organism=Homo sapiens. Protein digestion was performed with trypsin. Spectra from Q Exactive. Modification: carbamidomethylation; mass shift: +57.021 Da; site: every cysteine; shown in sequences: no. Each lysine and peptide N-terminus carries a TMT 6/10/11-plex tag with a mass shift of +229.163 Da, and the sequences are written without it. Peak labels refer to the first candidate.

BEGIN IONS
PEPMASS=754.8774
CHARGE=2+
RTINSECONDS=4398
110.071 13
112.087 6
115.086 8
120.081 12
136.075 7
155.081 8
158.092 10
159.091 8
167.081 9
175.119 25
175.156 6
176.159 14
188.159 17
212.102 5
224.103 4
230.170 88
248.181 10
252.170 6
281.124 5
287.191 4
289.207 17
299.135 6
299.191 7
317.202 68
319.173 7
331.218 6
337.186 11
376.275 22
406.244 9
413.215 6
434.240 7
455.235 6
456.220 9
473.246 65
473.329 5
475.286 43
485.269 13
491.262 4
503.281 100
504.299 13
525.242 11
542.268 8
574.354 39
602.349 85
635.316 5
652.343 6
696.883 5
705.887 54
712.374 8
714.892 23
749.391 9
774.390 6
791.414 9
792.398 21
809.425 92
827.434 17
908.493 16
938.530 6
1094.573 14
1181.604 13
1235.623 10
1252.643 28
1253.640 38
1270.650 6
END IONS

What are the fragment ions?
y1 +R at 175.119, y3 +GS at 319.173, y5 +PG at 473.246, b1 +S at 317.202, b2 +W at 503.281, b3 +V at 602.349, y1-NH3 at 158.092, y5-H2O at 455.235, y5-NH3 at 456.220, y6-H3PO4 at 542.268, y8-H3PO4 at 712.374, y9-H3PO4 at 809.425, y10-H3PO4 at 908.493, y11-H3PO4 at 1094.573, b2-H2O at 485.269, b7-H3PO4 at 938.530, a1 at 289.207, a2 at 475.286, a3 at 574.354, prec-H3PO4 2+ at 705.887, PG internal at 155.081, PGG internal at 212.102, PGGS internal at 299.135, imm(R-NH3) at 112.087, imm(W) at 159.091, intact tag at 230.170

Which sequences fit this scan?
1) SWVPGLS(ph)PGGSR (0.99)

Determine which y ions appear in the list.
y1, y3 and y5.